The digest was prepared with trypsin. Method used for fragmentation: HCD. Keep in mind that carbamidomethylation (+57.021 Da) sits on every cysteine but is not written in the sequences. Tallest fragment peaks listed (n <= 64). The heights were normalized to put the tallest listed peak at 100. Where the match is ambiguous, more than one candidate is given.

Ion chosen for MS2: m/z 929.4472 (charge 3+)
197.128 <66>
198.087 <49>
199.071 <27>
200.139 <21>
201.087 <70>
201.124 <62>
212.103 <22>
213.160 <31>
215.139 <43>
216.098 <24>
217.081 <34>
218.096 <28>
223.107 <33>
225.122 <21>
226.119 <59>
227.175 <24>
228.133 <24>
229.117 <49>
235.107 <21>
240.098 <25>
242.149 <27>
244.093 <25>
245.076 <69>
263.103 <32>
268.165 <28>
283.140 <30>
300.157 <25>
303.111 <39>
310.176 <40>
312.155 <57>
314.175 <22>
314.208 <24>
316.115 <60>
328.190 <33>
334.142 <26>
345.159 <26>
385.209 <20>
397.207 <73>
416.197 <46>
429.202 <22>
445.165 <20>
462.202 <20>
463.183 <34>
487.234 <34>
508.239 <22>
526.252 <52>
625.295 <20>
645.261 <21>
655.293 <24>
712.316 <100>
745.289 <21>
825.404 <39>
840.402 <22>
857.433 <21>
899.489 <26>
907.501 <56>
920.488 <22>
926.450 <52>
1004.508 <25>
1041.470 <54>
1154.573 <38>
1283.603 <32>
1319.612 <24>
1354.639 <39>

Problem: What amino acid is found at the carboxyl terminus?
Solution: K, lysine.

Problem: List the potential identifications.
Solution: ACNLAKQAFDEAIAELDTLGEESYK [98%]

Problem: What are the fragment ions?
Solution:
| m/z | ion |
|---|---|
| 300.157 | int LGE |
| 310.176 | y(2) |
| 316.115 | int DEA |
| 334.142 | int AFD |
| 385.209 | int EAIA |
| 397.207 | y(3) |
| 429.202 | int DEAI |
| 462.202 | int QAFD |
| 463.183 | int AFDE |
| 508.239 | y(4)-H2O |
| 526.252 | y(4) |
| 655.293 | y(5) |
| 712.316 | y(6) |
| 825.404 | y(7) |
| 840.402 | b(8)-NH3 |
| 857.433 | b(8) |
| 926.450 | y(8) |
| 1004.508 | b(9) |
| 1041.470 | y(9) |
| 1154.573 | y(10) |
| 1283.603 | y(11) |
| 1319.612 | b(12) |
| 1354.639 | y(12) |

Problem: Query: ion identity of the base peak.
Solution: m/z 712.316 is identified as y(6), representing the last 6 residues (GEESYK), charge 1+.

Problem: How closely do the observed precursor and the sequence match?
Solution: Using the theoretical m/z of 929.4445, one obtains an error of +2.9 ppm.